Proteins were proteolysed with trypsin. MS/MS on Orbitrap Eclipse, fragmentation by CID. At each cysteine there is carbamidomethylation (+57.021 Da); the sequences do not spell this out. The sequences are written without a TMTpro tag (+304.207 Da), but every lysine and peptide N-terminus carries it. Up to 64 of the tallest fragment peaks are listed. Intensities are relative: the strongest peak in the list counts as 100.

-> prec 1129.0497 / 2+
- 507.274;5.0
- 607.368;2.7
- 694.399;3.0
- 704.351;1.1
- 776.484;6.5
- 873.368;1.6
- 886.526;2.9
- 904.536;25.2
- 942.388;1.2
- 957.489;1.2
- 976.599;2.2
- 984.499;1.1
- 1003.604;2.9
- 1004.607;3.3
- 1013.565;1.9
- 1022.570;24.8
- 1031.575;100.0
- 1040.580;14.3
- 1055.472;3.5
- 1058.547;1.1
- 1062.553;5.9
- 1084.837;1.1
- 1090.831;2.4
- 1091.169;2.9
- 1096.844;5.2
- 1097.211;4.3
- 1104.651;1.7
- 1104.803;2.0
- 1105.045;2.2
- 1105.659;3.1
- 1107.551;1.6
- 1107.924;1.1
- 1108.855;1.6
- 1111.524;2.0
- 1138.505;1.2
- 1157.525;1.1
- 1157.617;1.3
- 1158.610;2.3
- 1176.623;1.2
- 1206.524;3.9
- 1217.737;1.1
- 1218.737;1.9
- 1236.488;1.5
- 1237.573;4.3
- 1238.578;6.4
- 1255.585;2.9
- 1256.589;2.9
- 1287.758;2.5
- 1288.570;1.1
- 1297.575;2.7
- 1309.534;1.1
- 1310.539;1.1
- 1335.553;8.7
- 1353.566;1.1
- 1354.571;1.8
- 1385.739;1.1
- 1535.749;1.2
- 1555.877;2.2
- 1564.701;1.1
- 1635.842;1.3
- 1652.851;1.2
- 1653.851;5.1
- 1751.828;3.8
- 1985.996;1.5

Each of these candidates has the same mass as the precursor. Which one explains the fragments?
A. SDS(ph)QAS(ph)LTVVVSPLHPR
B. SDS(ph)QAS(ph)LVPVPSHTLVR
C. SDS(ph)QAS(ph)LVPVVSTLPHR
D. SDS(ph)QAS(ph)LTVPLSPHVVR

Option D, SDS(ph)QAS(ph)LTVPLSPHVVR. Matched b and y ions: 7 for A, 4 for B, 4 for C and 9 for D.

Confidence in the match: firm, 98%
Fragment assignments: {"b_2": 507.274, "y_5": 607.368, "y_6": 694.399, "b_4-H3PO4": 704.351, "b_5": 873.368, "y_8-H2O": 886.526, "y_8": 904.536, "b_6-H3PO4": 942.388, "y_9": 1003.604, "y_9 13C": 1004.607, "b_7-H3PO4": 1055.472, "y_10": 1104.651, "y_11": 1217.737, "b_8-H2O": 1236.488, "b_9-H3PO4": 1255.585, "b_9-H3PO4 13C": 1256.589, "b_9-H2O": 1335.553, "b_9": 1353.566, "y_15-H3PO4": 1652.851}